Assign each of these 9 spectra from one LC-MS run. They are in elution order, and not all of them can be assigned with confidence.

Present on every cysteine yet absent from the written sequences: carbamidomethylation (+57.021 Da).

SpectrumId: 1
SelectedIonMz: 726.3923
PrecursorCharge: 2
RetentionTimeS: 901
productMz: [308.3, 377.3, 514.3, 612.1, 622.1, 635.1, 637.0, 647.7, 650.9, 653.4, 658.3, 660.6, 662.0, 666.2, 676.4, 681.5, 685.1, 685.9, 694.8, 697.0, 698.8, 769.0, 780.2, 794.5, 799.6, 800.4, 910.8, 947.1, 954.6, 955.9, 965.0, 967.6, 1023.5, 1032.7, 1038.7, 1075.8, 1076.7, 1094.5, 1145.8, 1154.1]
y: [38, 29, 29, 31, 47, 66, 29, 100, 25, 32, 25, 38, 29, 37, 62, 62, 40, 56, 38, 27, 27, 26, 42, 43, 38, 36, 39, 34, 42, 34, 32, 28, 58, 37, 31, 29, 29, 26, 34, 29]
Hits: {"AHVSFKPTVAQQ[Ammonia-loss]R": "20%", "AHVSFKPTVAQ[Ammonia-loss]QR": "20%"}
These differ only in where the modification sits.
Peak assignments under the best match: {"y8": 910.8, "b3": 308.3, "b10": 1038.7, "a5": 514.3, "b4-H2O": 377.3, "b9": 967.6}

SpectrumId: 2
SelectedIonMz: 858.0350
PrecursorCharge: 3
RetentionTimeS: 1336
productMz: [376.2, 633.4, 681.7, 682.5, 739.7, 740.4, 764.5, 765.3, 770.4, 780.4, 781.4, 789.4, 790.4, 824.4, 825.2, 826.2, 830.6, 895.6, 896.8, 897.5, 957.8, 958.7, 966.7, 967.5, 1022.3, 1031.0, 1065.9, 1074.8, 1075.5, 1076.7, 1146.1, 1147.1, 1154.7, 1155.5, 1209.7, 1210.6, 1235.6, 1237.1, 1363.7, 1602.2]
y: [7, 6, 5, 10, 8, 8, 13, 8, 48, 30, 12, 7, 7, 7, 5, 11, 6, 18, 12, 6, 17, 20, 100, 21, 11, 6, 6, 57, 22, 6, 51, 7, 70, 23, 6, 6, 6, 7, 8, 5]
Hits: {"TYCSEPEKVDKD[Dehydrated]NEDFQESNR": "65%", "TYCSEPEKVDKDNE[Dehydrated]DFQESNR": "20%"}
These differ only in where the modification sits.
Source protein: Ceruloplasmin (CP, P00450) | Protein's organism: Homo sapiens
Peak assignments under the best match: {"y16^2+": 966.7, "y19^2+": 1154.7, "y18^2+": 1074.8, "y19^3+": 770.4, "y6": 780.4, "y7": 895.6, "y16-H2O^2+": 957.8, "y6 isotope": 781.4, "y17-H2O^2+": 1022.3, "y11^2+": 682.5, "y12^2+": 739.7, "y11": 1363.7, "y13^2+": 789.4, "y3": 376.2, "y5": 633.4, "y17^2+": 1031.0, "b14-H2O^2+": 830.6, "b10": 1209.7, "y10": 1235.6}

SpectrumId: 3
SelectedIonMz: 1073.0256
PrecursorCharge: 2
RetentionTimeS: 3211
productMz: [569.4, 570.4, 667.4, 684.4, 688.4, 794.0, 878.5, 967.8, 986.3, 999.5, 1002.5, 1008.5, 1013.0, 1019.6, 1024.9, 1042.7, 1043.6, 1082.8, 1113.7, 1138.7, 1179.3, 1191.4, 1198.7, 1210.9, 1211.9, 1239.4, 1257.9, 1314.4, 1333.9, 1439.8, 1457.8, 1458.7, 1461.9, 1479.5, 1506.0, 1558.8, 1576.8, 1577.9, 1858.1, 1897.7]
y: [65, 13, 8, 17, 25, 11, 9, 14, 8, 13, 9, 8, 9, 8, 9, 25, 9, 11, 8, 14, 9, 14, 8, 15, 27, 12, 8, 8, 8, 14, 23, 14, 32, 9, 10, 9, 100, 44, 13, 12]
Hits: {"MRPSTDTITVMVEN[Deamidated]SHGLR": "90%"}
PTMs: deamidation on N14 | Monoisotopic mass: 2144.0354 Da | Explained intensity: 58% | Residues whose order the peaks leave open: M1-R2, P3-D6, T7-V10, M11-E13, S15-L18
Peak assignments: {"b14": 1576.8, "y5": 569.4, "b14 isotope": 1577.9, "b13": 1461.9, "b6": 688.4, "y13": 1457.8, "y6": 684.4, "y13 isotope": 1458.7, "y13-H2O": 1439.8, "y17": 1858.1, "y5 isotope": 570.4, "b14-H2O": 1558.8, "y9": 1043.6, "y6-NH3": 667.4, "b18^2+": 986.3}

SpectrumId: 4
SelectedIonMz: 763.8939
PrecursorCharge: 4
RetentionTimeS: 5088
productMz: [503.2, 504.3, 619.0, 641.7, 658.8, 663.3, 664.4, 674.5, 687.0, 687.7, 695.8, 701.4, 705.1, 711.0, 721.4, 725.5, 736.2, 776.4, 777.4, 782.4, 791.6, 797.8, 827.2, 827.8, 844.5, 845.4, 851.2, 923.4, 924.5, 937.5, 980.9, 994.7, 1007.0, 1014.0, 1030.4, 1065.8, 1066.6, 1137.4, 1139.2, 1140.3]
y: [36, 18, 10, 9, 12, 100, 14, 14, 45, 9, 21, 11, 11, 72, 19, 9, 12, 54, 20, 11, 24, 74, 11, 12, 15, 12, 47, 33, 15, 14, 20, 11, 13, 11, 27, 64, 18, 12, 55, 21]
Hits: no peptide assigned

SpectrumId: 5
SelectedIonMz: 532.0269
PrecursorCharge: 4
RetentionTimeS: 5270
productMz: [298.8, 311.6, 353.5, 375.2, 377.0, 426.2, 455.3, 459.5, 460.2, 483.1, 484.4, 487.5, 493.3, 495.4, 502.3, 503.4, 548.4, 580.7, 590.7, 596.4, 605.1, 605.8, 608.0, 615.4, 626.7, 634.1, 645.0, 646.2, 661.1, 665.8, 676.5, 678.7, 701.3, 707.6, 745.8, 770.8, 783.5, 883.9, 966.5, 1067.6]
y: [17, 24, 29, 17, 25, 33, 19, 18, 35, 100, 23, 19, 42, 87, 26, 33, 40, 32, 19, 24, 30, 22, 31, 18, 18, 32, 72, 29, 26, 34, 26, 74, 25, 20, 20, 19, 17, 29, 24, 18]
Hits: {"[Formyl]-TFKDLHFLEELQLGHNR": "75%"}
Peak assignments: {"y4": 483.1, "y11^2+": 678.7, "b10^2+": 645.0, "y9^2+": 548.4, "y3": 426.2, "b9^2+": 580.7, "y10^2+": 605.1, "b4-H2O": 502.3, "b11^2+": 701.3, "y8": 966.5, "y5": 596.4, "b7^2+": 459.5, "b5-H2O": 615.4, "y5^2+": 298.8}

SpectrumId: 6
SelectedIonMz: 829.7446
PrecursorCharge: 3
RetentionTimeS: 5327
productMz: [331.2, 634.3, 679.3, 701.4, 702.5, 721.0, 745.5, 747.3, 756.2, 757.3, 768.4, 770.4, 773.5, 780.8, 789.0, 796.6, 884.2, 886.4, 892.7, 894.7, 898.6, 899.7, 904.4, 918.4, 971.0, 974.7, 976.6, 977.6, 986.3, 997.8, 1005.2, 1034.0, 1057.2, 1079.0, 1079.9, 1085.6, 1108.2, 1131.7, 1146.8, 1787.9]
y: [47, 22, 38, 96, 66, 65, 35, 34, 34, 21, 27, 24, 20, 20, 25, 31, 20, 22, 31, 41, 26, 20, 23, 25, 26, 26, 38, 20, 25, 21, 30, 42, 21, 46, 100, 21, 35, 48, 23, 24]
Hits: {"PSQFGGQPCTAPLVAFQPCIPSK": "90%"}
PTMs: only the fixed ones | Monoisotopic mass: 2486.2086 Da | Explained intensity: 35% | Source protein: Complement component C6 (C6, P13671) | Protein's organism: Homo sapiens | Residues whose order the peaks leave open: P1-G5, G6-A11, P12-L13, F16-Q17, P18-I20, P21-K23
Peak assignments: {"y6": 701.4, "b14^2+": 721.0, "b11": 1131.7, "y3": 331.2, "b20^2+": 1079.0, "y8": 976.6, "y12^2+": 679.3, "b15^2+ or y14-H2O^2+": 756.2, "y18^2+": 986.3, "y10": 1146.8, "y8 isotope": 977.6}

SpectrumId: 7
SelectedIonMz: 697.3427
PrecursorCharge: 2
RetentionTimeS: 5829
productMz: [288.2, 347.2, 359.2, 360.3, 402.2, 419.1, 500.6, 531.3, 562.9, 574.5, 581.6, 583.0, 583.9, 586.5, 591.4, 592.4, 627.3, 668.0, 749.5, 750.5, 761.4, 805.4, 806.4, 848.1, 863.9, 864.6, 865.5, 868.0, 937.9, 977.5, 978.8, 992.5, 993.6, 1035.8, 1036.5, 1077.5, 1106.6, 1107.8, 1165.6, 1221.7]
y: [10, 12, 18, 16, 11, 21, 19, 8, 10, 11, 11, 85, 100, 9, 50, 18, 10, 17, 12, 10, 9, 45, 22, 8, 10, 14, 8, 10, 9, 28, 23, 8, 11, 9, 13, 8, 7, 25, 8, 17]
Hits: {"[Formyl]-EIMENYNIALR": "35%"}
Peak assignments: {"y3": 359.2, "y6": 749.5, "b3": 402.2, "b5-H2O": 627.3, "y2": 288.2, "y5": 586.5, "y8": 992.5, "b4": 531.3}

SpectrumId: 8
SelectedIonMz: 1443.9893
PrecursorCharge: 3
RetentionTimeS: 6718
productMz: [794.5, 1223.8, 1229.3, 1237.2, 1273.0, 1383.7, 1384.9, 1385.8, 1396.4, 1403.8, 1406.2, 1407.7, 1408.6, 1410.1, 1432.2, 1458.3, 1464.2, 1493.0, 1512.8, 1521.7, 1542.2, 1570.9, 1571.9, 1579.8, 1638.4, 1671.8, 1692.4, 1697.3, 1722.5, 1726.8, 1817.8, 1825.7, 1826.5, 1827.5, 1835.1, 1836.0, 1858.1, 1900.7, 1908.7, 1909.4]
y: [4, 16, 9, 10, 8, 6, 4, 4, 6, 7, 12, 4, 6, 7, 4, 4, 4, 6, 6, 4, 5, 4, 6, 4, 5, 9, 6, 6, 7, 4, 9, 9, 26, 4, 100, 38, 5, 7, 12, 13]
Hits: {"DTANLFPQTSLTLHMWPDTEGTFN[Deamidated]VECLTTDHYTGGMK": "50%", "DTANLFPQ[Deamidated]TSLTLHMWPDTEGTFNVECLTTDHYTGGMK": "15%"}
These differ only in where the modification sits.
Peak assignments under the best match: {"y32^2+": 1835.1, "y11 or y32^3+": 1223.8, "y33^2+": 1908.7, "b22^2+": 1229.3, "y29^2+": 1671.8, "y33^3+": 1273.0, "y30^2+": 1722.5, "y24^2+": 1396.4, "y12": 1383.7, "y13": 1512.8, "y27^2+": 1571.9, "b13-NH3": 1385.8, "y15": 1726.8, "y12 isotope": 1384.9}

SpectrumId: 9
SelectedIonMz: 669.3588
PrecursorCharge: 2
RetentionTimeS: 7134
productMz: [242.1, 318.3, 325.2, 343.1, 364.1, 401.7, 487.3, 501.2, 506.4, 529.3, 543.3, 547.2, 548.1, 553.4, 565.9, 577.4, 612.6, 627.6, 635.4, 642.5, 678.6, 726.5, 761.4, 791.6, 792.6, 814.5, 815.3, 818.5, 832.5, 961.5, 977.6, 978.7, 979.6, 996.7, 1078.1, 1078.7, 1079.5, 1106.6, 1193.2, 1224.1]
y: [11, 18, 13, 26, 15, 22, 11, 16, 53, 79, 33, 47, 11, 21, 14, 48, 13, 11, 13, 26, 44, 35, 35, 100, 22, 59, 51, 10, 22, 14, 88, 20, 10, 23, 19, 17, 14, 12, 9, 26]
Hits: unidentified

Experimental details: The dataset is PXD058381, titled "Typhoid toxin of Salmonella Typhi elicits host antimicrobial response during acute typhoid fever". The material is from Homo sapiens. Enzyme used for proteolysis: trypsin. Run on LTQ Orbitrap Elite, fragmented with CID. Low-resolution MS/MS; allow 0.5 m/z on fragment masses.